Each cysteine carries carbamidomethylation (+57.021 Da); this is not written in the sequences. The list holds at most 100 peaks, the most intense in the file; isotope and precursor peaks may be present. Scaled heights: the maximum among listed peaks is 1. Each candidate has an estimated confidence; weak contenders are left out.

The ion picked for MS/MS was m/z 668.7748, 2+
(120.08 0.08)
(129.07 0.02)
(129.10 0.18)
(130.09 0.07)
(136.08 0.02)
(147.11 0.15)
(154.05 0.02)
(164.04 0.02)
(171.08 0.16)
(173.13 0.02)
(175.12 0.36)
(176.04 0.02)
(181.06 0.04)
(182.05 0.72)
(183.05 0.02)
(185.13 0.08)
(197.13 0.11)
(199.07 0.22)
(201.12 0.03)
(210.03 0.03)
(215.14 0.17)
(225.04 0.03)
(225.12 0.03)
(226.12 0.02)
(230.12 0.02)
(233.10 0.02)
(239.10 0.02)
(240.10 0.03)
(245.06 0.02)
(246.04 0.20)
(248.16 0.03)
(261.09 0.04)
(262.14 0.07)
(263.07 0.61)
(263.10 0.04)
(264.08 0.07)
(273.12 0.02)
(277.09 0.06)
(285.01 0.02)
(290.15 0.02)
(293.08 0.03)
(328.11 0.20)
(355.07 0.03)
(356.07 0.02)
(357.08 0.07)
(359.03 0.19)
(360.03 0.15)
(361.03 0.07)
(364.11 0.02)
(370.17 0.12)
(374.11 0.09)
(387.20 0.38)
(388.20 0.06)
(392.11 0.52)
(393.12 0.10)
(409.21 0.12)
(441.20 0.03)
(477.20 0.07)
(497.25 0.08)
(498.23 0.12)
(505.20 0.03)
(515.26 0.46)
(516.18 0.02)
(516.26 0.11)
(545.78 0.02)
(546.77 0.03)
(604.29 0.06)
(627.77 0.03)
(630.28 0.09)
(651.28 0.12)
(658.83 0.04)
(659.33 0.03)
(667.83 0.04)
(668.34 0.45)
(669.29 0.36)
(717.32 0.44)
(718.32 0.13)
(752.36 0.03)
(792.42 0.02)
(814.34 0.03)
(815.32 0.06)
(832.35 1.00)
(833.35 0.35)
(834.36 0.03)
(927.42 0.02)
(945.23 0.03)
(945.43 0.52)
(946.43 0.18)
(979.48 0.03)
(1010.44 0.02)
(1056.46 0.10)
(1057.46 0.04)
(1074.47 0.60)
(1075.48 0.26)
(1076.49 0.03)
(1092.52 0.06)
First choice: DM(+15.99)EIDSDQPDR
Estimated probability: 99%
Elemental formula: C51H81N15O25S; Calculated monoisotopic mass: 1335.5249 Da; Bonds covered: 9 of 10; Neutral mass: 1335.535 Da; Order not shown by the fragments: D1-M2
Peak labels:
175.12	y1
290.15	y2
387.20	y3
515.26	y4
630.28	y5
717.32	y6
832.35	y7
945.43	y8
1074.47	y9
263.07	b2
392.11	b3
505.20	b4
273.12	y2-NH3
370.17	y3-NH3
497.25	y4-H2O
498.23	y4-NH3
814.34	y7-H2O
815.32	y7-NH3
927.42	y8-H2O
1056.46	y9-H2O
199.07	b2-CH4SO
245.06	b2-H2O
328.11	b3-CH4SO
374.11	b3-H2O
441.20	b4-CH4SO
364.11	a3
477.20	a4
277.09	internal M(+15.99)E
264.08	b2 13C
388.20	y3 13C
393.12	b3 13C
516.26	y4 13C
718.32	y6 13C
833.35	y7 13C
834.36	y7 13C2
946.43	y8 13C
1057.46	y9-H2O 13C
1075.48	y9 13C
1076.49	y9 13C2

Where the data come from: Organism of origin: Arabidopsis thaliana. Soluble proteins from ground 6 DAS seedlings in HEPES buffer, short SDS-PAGE, in-gel trypsin digestion; nanoLC on a 40 cm C18 column, 60 min gradient, Q Exactive HF DDA (top 30). The sample: strain: Col-0; genotype: wild type; material: seedlings (cotyledons); treatment: lincomycin; time: 6 days after sowing; extract: soluble protein fraction. Cleaved with trypsin.